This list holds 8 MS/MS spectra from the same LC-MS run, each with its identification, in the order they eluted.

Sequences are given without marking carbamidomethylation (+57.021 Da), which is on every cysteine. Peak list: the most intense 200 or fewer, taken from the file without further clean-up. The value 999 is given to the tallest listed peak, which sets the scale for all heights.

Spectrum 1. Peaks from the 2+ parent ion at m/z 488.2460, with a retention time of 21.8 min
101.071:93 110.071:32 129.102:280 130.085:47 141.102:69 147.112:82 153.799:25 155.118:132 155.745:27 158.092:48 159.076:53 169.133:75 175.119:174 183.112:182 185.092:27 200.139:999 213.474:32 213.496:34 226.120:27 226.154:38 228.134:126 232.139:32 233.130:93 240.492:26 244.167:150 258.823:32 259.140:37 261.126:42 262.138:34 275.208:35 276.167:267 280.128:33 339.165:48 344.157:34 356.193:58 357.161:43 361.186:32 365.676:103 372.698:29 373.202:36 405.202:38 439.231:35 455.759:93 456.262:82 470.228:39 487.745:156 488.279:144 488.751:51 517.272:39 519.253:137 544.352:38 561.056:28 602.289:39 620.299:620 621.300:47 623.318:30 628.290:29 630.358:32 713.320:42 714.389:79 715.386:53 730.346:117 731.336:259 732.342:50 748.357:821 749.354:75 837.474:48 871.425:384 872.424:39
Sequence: NLQTNETR - 0.99
Cleavages seen: 5 of 7
Residues whose order the peaks leave open: N1-L2, N5-E6
Fragment matches:
200.139 → a_2
748.357 → y_6
620.299 → y_5
276.167 → y_2
731.336 → y_6-NH3
175.119 → y_1
519.253 → y_4
228.134 → b_2
730.346 → y_6-H2O
365.676 → y_6-H2O++
101.071 → immonium Q
749.354 → y_6 13C
356.193 → b_3
732.342 → y_6-NH3 13C
158.092 → y_1-NH3
339.165 → b_3-NH3
621.300 → y_5 13C
602.289 → y_5-H2O
259.140 → y_2-NH3
439.231 → b_4-H2O
344.157 → int QTN

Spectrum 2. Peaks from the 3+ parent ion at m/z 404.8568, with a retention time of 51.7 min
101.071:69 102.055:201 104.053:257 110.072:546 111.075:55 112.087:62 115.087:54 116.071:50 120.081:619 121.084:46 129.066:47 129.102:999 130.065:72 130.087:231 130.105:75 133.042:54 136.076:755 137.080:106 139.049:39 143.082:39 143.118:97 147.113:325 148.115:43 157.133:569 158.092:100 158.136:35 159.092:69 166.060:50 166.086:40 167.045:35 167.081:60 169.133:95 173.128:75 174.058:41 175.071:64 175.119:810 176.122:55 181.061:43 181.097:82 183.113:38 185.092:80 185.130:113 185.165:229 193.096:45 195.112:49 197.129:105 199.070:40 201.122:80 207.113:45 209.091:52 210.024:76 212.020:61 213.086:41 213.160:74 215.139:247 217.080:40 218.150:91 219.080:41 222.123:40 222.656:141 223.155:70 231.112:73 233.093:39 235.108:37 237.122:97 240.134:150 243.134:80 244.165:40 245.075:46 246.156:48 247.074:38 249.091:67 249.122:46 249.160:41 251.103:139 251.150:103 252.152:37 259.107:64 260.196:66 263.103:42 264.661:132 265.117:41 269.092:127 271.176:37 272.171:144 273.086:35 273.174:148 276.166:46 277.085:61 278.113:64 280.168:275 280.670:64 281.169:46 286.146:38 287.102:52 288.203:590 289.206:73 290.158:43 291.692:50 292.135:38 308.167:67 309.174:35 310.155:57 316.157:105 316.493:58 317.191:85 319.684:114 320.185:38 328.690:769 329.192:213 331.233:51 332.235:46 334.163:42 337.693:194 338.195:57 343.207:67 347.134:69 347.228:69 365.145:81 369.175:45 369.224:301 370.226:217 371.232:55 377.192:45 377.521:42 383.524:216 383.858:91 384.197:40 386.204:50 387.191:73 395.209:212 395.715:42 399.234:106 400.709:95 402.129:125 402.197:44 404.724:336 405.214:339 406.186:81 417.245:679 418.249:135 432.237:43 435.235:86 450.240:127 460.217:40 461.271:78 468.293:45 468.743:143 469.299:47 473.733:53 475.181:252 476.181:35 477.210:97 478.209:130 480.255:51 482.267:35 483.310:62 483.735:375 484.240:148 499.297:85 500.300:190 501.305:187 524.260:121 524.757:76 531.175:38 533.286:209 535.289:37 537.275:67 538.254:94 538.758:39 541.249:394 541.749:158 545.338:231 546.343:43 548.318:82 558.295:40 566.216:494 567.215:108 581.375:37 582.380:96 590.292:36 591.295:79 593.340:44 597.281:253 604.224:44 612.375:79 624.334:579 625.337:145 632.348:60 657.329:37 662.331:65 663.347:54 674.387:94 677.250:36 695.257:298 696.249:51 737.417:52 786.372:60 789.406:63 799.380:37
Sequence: M(ox)EFDEKELR - 0.99
Cleavages seen: 7 of 8
Residues whose order the peaks leave open: M1-E2
Fragment matches:
175.119 → y_1
328.690 → y_5-H2O++
417.245 → y_3
120.081 → immonium F
288.203 → y_2
104.053 → immonium M
475.181 → b_4-CH4SO
545.338 → y_4
383.524 → parent-CH4SO+++
329.192 → y_5-H2O++ 13C
395.209 → y_6++
102.055 → immonium E
337.693 → y_5++
273.174 → y_4++
468.743 → y_7++
418.249 → y_3 13C
264.661 → y_4-NH3++
524.260 → y_8-H2O++
399.234 → y_3-H2O
158.092 → y_1-NH3
674.387 → y_5
383.858 → parent-CH4SO+++ 13C
289.206 → y_2 13C
249.091 → a_2
789.406 → y_6
112.087 → immonium R-NH3
277.085 → b_2
338.195 → y_5++ 13C
176.122 → y_1 13C
386.204 → y_6-H2O++
121.084 → immonium F 13C
604.224 → b_5-CH4SO
546.343 → y_4 13C
213.086 → b_2-CH4SO
384.197 → parent-CH4SO+++ 13C2
271.176 → y_2-NH3
476.181 → b_4-CH4SO 13C
Likely also present: ALYNSIK/2 at m/z 404.73, with y_1 147.113, b_2 185.130, y_2 260.196, y_3 347.228, y_4 461.271, y_5 624.334, y_6 737.417

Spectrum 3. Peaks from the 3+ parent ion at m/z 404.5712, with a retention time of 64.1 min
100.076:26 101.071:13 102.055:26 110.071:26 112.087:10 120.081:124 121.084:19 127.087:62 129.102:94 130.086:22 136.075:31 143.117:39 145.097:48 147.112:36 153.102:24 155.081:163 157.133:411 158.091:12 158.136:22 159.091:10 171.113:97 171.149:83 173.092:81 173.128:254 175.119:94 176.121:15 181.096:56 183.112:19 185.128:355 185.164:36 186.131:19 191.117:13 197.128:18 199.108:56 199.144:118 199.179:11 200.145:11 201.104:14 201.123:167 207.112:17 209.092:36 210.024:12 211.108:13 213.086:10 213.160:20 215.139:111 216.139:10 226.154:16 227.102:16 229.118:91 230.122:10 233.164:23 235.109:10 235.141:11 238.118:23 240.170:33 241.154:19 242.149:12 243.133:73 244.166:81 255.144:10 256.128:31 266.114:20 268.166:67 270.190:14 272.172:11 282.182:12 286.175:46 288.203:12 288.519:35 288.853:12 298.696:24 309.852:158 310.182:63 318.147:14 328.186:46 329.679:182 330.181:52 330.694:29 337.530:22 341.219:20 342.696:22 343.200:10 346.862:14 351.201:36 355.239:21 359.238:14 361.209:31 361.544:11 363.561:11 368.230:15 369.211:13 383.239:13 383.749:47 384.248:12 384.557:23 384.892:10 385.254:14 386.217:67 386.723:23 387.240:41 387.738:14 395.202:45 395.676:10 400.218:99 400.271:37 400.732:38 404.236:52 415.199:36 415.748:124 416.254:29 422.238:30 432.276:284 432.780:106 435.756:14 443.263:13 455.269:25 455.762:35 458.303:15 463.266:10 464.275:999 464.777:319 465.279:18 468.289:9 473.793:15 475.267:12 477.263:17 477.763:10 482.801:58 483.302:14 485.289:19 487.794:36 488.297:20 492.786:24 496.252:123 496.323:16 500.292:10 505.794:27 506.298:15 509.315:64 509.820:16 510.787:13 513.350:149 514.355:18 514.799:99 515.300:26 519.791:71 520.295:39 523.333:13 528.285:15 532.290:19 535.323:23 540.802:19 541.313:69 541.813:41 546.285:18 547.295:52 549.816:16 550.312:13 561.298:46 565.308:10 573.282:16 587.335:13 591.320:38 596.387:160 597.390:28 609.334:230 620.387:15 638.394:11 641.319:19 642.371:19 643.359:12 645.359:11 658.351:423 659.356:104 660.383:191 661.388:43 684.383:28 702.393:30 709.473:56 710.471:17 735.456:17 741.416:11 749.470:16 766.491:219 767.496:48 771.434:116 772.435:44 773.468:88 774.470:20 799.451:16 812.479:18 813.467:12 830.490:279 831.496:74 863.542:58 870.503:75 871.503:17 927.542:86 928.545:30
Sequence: IEVVLPEKER - 0.90
Cleavages seen: 7 of 9
Residues whose order the peaks leave open: E7-E9
Fragment matches:
658.351 → y_5
329.679 → y_5++
771.434 → y_6
215.139 → a_2
659.356 → y_5 13C
175.119 → y_1
870.503 → y_7
243.133 → b_2
386.217 → y_6++
330.181 → y_5++ 13C
561.298 → y_4
772.435 → y_6 13C
102.055 → immonium E
386.723 → y_6++ 13C
485.289 → y_8++
540.802 → y_9-H2O++
641.319 → y_5-NH3
871.503 → y_7 13C
549.816 → y_9++
176.121 → y_1 13C
435.756 → y_7++
510.787 → b_9-NH3++
158.091 → y_1-NH3
216.139 → a_2 13C
112.087 → immonium R-NH3
Likely also present: LATPGLM(ox)IRPK/3 at m/z 404.91, with y_1 147.112, b_2 185.128, y_2 244.166, b_3 286.175, y_4 513.350, y_5 660.383, y_6 773.468, y_7 830.490, y_8 927.542

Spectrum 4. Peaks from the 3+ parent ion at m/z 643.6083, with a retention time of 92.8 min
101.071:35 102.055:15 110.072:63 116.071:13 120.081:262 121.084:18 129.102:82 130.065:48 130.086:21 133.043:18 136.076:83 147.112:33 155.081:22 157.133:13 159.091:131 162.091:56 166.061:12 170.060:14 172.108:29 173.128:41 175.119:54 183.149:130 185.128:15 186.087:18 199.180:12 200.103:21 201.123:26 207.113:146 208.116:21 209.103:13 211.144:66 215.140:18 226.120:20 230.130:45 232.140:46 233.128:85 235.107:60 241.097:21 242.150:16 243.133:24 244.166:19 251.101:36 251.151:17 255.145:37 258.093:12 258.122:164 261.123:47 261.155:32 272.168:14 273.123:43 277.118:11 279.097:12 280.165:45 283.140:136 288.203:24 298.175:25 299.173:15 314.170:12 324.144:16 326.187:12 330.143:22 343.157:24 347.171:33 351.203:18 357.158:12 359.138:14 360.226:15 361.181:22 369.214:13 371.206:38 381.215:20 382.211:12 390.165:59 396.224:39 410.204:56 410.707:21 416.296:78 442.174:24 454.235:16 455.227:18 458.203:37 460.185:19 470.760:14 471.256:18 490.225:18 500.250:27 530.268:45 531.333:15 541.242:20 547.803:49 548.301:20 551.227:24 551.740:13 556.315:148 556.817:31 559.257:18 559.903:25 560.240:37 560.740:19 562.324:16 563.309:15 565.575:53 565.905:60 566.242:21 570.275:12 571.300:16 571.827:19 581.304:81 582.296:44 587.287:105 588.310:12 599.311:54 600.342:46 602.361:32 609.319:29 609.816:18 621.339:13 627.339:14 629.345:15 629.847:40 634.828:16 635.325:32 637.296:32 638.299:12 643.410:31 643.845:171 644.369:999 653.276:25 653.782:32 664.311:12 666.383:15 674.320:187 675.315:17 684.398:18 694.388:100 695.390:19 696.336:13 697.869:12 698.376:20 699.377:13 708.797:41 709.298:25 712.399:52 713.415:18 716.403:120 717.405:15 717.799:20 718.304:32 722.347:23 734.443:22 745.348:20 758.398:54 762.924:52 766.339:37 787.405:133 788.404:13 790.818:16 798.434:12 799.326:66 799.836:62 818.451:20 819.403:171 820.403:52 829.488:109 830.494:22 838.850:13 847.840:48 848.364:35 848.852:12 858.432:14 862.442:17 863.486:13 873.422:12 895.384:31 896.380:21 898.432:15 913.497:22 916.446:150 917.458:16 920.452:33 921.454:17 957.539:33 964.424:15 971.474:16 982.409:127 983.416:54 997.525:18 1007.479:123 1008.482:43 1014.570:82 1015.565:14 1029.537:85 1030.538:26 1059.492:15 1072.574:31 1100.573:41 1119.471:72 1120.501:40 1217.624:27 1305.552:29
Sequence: FSPYEWHSEEFEEGR - 0.99
Cleavages seen: 13 of 14
Residues whose order the peaks leave open: F1-S2
Fragment matches:
120.081 → immonium F
207.113 → a_2
159.091 → immonium W
982.409 → y_8
136.076 → immonium Y
1119.471 → y_9
799.326 → y_12++
110.072 → immonium H
565.905 → y_13+++ 13C
235.107 → b_2
390.165 → int PYE
175.119 → y_1
983.416 → y_8 13C
565.575 → y_13+++
847.840 → y_13++
232.140 → y_2
708.797 → y_11-H2O++
766.339 → y_6
560.240 → y_9++
718.304 → y_11++ 13C
637.296 → y_5
653.782 → y_10++ 13C
895.384 → y_7
1305.552 → y_10
709.298 → y_11-H2O++ 13C
653.276 → y_10++
551.227 → y_9-H2O++
361.181 → y_3
896.380 → y_7 13C
208.116 → a_2 13C
566.242 → y_13+++ 13C2
717.799 → y_11++
560.740 → y_9++ 13C
121.084 → immonium F 13C
490.225 → y_4
790.818 → y_12-NH3++
102.055 → immonium E
838.850 → y_13-H2O++
638.299 → y_5 13C

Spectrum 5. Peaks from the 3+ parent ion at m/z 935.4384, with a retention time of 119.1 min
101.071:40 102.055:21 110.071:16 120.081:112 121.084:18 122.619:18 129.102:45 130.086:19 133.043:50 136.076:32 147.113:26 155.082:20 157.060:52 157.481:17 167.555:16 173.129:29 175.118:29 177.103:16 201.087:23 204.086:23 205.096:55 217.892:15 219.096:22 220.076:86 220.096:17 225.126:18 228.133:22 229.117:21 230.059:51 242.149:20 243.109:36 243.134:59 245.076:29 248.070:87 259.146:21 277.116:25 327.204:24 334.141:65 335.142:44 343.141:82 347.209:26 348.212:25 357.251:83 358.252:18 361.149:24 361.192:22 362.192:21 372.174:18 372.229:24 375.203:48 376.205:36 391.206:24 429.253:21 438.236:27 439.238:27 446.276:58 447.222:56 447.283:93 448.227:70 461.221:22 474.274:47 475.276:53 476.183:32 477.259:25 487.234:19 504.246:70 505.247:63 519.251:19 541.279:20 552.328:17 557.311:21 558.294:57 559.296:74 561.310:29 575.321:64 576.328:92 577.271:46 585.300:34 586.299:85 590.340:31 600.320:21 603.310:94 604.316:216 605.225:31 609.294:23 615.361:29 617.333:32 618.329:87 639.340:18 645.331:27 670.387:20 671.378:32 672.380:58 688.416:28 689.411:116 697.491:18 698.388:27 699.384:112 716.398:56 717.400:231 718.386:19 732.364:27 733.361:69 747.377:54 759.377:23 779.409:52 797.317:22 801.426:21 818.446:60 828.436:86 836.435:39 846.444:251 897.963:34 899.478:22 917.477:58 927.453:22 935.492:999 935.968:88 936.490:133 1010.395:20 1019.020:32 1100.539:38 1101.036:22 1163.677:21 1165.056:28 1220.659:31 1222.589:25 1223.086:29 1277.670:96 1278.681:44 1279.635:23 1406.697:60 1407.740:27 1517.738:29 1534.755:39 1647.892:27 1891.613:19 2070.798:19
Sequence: CSIDEYNQFLQEGGGSCLFNKPLK - 0.99
Cleavages seen: 12 of 23
Residues whose order the peaks leave open: C1-S2, N7-Q8, F9-L10, G14-K21, P22-L23
Fragment matches:
120.081 → immonium F
1277.670 → y_12
248.070 → b_2
220.076 → a_2
357.251 → y_3
343.141 → b_3-H2O
1406.697 → y_13
230.059 → b_2-H2O
133.043 → a_1
375.203 → int LFN
129.102 → y_1-H2O
1278.681 → y_12 13C
101.071 → immonium Q
1534.755 → y_14
1100.539 → y_19++
897.963 → y_16++
476.183 → b_4
136.076 → immonium Y
1019.020 → y_18++
1220.659 → y_11
605.225 → b_5
1223.086 → y_21++ 13C
1517.738 → y_14-NH3
1165.056 → y_20++
147.113 → y_1
1222.589 → y_21++
361.149 → b_3
759.377 → y_14-NH3++
1101.036 → y_19++ 13C
102.055 → immonium E
1010.395 → b_8
130.086 → y_1-NH3
639.340 → y_12++
358.252 → y_3 13C
121.084 → immonium F 13C

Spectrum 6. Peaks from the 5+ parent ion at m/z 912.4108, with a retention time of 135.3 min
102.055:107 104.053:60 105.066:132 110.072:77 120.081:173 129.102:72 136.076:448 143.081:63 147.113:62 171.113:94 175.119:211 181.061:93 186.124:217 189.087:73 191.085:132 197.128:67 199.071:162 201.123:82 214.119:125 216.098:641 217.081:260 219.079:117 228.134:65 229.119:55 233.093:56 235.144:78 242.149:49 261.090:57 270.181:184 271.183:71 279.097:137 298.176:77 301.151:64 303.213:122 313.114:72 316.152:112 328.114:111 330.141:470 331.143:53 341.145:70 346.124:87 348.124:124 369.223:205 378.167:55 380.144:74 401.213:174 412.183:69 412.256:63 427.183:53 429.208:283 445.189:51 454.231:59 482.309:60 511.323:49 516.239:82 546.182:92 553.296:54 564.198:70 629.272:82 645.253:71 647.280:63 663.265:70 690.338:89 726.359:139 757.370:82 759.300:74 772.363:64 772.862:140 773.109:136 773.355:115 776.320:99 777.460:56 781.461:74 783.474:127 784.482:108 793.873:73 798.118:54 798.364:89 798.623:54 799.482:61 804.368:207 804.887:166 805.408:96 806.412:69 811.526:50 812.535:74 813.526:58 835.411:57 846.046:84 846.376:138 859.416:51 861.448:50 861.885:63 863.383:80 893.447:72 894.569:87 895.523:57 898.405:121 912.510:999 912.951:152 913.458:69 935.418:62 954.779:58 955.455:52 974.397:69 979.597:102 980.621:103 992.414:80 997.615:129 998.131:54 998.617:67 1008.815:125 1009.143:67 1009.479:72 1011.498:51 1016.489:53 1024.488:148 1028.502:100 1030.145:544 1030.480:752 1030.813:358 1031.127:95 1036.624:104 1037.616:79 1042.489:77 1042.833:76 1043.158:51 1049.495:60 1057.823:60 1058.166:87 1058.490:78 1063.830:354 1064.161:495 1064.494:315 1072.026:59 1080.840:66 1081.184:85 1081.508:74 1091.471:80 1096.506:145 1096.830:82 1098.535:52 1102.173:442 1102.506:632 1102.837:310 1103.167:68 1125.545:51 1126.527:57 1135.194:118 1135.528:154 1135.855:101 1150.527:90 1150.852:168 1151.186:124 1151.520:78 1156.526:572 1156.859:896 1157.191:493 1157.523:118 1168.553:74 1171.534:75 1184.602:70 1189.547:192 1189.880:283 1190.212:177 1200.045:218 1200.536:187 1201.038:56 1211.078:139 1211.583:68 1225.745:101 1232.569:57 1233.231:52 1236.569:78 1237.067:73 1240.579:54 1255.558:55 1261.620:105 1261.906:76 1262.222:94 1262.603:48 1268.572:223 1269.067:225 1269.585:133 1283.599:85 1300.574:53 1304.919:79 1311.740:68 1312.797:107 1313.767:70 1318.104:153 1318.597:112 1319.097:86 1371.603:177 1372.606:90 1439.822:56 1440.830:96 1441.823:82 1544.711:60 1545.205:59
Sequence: SQNVSMESEVYDTPENIVHGSGSQLFDHVAECLGDFM(ox)EKR - 0.99
Cleavages seen: 27 of 39
Residues whose order the peaks leave open: S1-Q2, P14-E15, N16-I17, G20-L25, H28-V29, G34-D35, F36-E38
Fragment matches:
1156.859 → y_30+++ 13C
1030.480 → y_27+++ 13C
216.098 → b_2
1102.506 → y_29+++ 13C
1156.526 → y_30+++
1030.145 → y_27+++
1064.161 → y_28+++ 13C
1157.191 → y_30+++ 13C2
330.141 → b_3
136.076 → immonium Y
1102.173 → y_29+++
1030.813 → y_27+++ 13C2
1063.830 → y_28+++
1064.494 → y_28+++ 13C2
1102.837 → y_29+++ 13C2
429.208 → b_4
1189.880 → y_31+++ 13C
217.081 → int ES
1269.067 → y_22++ 13C
1268.572 → y_22++
1200.045 → y_21++
186.124 → int NV-CO
175.119 → y_1
804.368 → y_13++
1189.547 → y_31+++
1200.536 → y_21++ 13C
1371.603 → y_11
1190.212 → y_31+++ 13C2
401.213 → a_4
120.081 → immonium F
199.071 → b_2-NH3
1318.104 → y_23++
726.359 → y_5
846.376 → y_22+++ 13C
279.097 → int YD
191.085 → int SM-CO
214.119 → int NV
348.124 → int SME
303.213 → y_2
898.405 → y_7
1157.523 → y_30+++ 13C3
219.079 → int SM
1318.597 → y_23++ 13C
316.152 → int SEV
328.114 → int ESE-H2O
102.055 → immonium E
776.320 → b_7
171.113 → int VA
1372.606 → y_11 13C
346.124 → int ESE
1319.097 → y_23++ 13C2
846.046 → y_22+++
629.272 → b_6-H2O
516.239 → b_5
201.123 → int EV-CO
1091.471 → b_10
1236.569 → y_10-CH4SO
110.072 → immonium H
1171.534 → y_9
759.300 → b_7-NH3
380.144 → int YDT
189.087 → int ES-CO
313.114 → b_3-NH3
341.145 → int PEN
974.397 → b_9-H2O
412.183 → b_4-NH3
1103.167 → y_29+++ 13C3
228.134 → int NI
301.151 → int NVS
647.280 → b_6
861.885 → y_14++
935.418 → y_15++
104.053 → immonium M
454.231 → int PENI
954.779 → y_25+++
1232.569 → y_32+++
261.090 → int ME
1201.038 → y_21++ 13C2
233.093 → int ME-CO
229.119 → int EV
378.167 → int VYD
553.296 → int PENIV
331.143 → int CLG
1300.574 → y_10
1011.498 → y_8
242.149 → int QL

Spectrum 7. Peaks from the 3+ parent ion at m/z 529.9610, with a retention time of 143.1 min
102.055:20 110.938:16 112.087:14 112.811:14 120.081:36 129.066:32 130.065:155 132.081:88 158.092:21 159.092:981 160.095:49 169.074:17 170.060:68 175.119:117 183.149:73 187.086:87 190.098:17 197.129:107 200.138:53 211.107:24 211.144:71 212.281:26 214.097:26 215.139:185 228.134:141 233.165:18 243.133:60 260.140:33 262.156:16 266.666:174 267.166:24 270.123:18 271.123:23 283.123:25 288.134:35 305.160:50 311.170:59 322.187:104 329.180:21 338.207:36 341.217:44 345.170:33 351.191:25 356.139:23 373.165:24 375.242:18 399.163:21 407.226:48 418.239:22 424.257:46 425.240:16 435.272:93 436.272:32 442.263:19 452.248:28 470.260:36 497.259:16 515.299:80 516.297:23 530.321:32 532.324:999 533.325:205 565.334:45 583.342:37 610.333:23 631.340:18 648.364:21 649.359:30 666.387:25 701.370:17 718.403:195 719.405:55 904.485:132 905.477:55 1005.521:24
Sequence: EILNLTWWPLFR - 0.99
Cleavages seen: 9 of 11
Residues whose order the peaks leave open: E1-I2, L3-N4
Fragment matches:
532.324 → y_4
159.092 → immonium W
533.325 → y_4 13C
718.403 → y_5
215.139 → a_2
266.666 → y_4++
228.134 → int LN
904.485 → y_6
175.119 → y_1
322.187 → y_2
435.272 → y_3
515.299 → y_4-NH3
183.149 → int PL-CO
211.144 → int PL
243.133 → b_2
311.170 → int NLT-H2O
719.405 → y_5 13C
200.138 → int LN-CO
305.160 → y_2-NH3
160.095 → immonium W 13C
565.334 → b_5-H2O
341.217 → int ILN
583.342 → b_5
470.260 → b_4
120.081 → immonium F
338.207 → b_3-H2O
288.134 → int TW
260.140 → int TW-CO
345.170 → int WW-CO
436.272 → y_3 13C
452.248 → b_4-H2O
351.191 → y_5-NH3++
666.387 → b_6-H2O
1005.521 → y_7
267.166 → y_4++ 13C
373.165 → int WW
418.239 → y_3-NH3
329.180 → int NLT
158.092 → y_1-NH3
102.055 → a_1
442.263 → a_4
270.123 → int TW-H2O
701.370 → y_5-NH3
112.087 → immonium R-NH3

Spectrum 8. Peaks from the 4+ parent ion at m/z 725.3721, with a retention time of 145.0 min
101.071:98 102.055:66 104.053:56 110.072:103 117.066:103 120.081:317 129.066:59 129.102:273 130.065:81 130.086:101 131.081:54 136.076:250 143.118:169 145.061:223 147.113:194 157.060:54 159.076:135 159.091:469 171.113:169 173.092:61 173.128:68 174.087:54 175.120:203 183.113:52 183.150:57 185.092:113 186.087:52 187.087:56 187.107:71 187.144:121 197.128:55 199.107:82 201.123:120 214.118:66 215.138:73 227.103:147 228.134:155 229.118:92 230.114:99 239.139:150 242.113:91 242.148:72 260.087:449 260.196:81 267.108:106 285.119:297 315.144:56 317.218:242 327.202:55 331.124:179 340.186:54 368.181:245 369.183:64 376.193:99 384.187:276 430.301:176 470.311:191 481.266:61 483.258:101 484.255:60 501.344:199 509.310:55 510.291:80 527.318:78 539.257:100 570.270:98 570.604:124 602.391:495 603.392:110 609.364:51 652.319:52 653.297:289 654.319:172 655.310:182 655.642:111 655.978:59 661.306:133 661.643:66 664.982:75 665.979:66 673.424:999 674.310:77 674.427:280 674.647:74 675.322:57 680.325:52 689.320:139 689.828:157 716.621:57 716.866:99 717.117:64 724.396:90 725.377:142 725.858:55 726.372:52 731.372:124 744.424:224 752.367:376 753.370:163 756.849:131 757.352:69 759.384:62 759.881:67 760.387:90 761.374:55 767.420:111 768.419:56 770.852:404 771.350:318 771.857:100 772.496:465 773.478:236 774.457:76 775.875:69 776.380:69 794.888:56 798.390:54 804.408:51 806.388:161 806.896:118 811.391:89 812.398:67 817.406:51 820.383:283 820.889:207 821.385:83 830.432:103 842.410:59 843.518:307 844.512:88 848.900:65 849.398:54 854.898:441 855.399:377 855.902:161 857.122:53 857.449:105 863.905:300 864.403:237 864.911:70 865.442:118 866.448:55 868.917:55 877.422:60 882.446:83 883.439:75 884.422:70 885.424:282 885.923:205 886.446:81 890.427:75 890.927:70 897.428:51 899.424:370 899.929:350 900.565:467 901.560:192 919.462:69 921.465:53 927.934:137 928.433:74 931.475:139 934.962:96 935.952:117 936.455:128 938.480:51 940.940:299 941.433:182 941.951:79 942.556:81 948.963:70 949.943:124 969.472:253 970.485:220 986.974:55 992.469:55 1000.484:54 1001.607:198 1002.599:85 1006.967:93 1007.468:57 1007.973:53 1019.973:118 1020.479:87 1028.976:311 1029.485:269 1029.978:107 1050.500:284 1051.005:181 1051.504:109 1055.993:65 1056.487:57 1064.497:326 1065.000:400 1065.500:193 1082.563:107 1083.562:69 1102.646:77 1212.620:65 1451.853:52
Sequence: KTPTVVFWQWVNQSFNAIVNYSNR - 0.90
Cleavages seen: 7 of 23
Residues whose order the peaks leave open: K1-P3, T4-V5, V6-I18, S22-N23
Fragment matches:
159.091 → immonium W
752.367 → y_6
120.081 → immonium F
653.297 → y_5
136.076 → immonium Y
175.120 → y_1
753.370 → y_6 13C
539.257 → y_4
376.193 → y_3
101.071 → immonium Q
510.291 → b_5-NH3
527.318 → b_5
919.462 → y_8-NH3
509.310 → b_5-H2O
327.202 → b_3
609.364 → b_6-NH3

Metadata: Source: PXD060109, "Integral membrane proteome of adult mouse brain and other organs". organism=Mus musculus. The protein sample was treated with trypsin for digestion.